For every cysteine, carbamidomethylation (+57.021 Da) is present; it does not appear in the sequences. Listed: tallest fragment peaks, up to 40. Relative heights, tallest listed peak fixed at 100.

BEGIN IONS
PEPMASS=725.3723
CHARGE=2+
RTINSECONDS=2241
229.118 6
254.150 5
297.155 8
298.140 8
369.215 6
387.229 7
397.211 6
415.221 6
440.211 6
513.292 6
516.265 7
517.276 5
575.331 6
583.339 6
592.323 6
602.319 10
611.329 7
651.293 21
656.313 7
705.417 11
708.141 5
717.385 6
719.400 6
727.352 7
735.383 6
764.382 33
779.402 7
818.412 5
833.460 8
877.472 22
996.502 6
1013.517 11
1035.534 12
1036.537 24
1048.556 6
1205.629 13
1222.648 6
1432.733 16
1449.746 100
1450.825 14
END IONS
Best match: LDSVTGLLSQSDSK (prob. 90%)
Chemical formula: C60H104N16O25; Precursor error: -4.0 ppm; Cleavages seen: 6 of 13; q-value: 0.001; Species: Mus musculus; Measured neutral mass: 1448.730 Da; Peptide ends: one end was not made by the enzyme
Peaks accounted for:
b2: 229.118
b3-H2O: 298.140
b4-H2O: 397.211
b4: 415.221
b5: 516.265
y12-H2O++: 602.319
y12++: 611.329
y6: 651.293
y7: 764.382
y8: 877.472
y10: 1035.534
precursor: 1449.746

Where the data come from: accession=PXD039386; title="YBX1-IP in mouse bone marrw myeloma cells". Organism of origin: Mus musculus. Cell lysis, YBX1 immunoprecipitation, SDS-PAGE, in-gel reduction (DTT), alkylation (iodoacetamide) and trypsin digestion, peptide extraction with acetonitrile/formic acid; LC-MS/MS on Q Exactive HF. Sample conditions: material: bone marrow myeloma cells; treatment: immunoprecipitation with anti-YBX1 antibody; extract: YBX1 immunoprecipitate, in-gel trypsin digest. Enzyme used for proteolysis: trypsin. For these measurements the instrument was Q Exactive HF and fragmentation was done by CID.